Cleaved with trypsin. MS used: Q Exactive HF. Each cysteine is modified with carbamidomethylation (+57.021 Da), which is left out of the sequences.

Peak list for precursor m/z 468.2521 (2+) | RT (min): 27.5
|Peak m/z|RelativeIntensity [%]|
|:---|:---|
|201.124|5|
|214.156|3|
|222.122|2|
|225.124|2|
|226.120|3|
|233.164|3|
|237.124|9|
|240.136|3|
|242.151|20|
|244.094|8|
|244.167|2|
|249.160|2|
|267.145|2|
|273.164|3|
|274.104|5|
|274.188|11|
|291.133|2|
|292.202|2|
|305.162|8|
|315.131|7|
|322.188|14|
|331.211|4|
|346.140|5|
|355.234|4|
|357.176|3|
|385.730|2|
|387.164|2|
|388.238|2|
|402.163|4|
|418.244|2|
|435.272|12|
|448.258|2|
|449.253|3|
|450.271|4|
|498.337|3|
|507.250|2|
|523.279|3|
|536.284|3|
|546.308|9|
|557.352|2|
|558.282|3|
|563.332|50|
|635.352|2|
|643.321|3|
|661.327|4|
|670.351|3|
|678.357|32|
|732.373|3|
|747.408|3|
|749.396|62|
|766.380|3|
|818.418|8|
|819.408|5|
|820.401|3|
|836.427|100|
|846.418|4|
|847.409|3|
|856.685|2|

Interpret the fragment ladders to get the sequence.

Precursor record: m/z 468.2521 | charge 2+ | neutral mass 934.490 Da.

y series, reading in from the C-terminus, initial value water plus a proton (19.018):
y2 322.188: +303.170 = a gap that fits F + R (order open)
y3 435.272: +113.084 = L/I
y4 563.332: +128.060 = Q
y5 678.357: +115.025 = D
y6 749.396: +71.039 = A
y7 836.427: +87.031 = S
From the final y ion to the whole peptide (MH+): 99.07 = V

These singly charged ions give only part of the sequence: VSADQL<gap 303.170>. Read L as L or I.

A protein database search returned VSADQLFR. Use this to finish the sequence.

303.170 = FR (calculated 303.170)
The whole peptide comes to 934.487 Da, against 934.490 measured.

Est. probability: 0.99
Peaks accounted for: y2 (322.188); y3 (435.272); y4 (563.332); y5 (678.357); y6 (749.396); y7 (836.427); y2-NH3 (305.162); y3-NH3 (418.244); y4-NH3 (546.308); y5-NH3 (661.327); y6-NH3 (732.373); y7-H2O (818.418); y7-NH3 (819.408); b3-H2O (240.136); int(QL-CO) (214.156); int(QL) (242.151); int(DQ) (244.094); int(SAD) (274.104); int(ADQ) (315.131); int(DQL) (357.176); int(SADQ) (402.163)